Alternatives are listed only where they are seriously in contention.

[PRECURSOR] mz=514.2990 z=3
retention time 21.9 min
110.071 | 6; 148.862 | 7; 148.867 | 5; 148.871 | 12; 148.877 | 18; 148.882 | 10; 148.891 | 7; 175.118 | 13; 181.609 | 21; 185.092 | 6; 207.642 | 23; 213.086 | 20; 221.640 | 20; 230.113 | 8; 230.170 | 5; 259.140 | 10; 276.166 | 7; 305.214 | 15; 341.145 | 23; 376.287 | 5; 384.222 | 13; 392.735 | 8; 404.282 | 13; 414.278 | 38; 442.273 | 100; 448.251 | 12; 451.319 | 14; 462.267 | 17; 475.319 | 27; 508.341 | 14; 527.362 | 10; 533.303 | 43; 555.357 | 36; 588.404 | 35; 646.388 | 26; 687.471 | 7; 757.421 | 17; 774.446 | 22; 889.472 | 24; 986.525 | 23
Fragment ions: {"y1": 175.118, "y2": 276.166, "y4": 462.267, "y5": 533.303, "y6": 646.388, "y7": 774.446, "y8": 889.472, "y9": 986.525, "b1": 442.273, "b1++": 221.640, "b2": 555.357, "b4++": 384.222, "b5++": 448.251, "y2-NH3": 259.140, "y7-NH3": 757.421, "a1": 414.278, "a2": 527.362, "PD-CO internal": 185.092, "PD internal": 213.086, "PDQ internal": 341.145, "Imm-H": 110.071, "intact tag": 305.214}
Rank 1: (tmtpro)-HLPDQLASVTR
Conf.: very strong, 99%
Other contenders: none
Modified residues: a TMTpro tag on the N-terminus
Chemical formula: C61[13C]7H114N18[15N]2O20
Precursor error: +3.8 ppm
Explained intensity: 68%
Backbone bonds with an ion: 9 of 10
Source protein: Sedoheptulokinase (SHPK, Q9UHJ6)
Observed mass: 1539.875 Da

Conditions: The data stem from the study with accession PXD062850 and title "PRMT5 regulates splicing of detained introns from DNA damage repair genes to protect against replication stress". The sample comes from Homo sapiens. Protease used: trypsin. Tandem mass spectra were obtained on Orbitrap Eclipse by means of HCD fragmentation.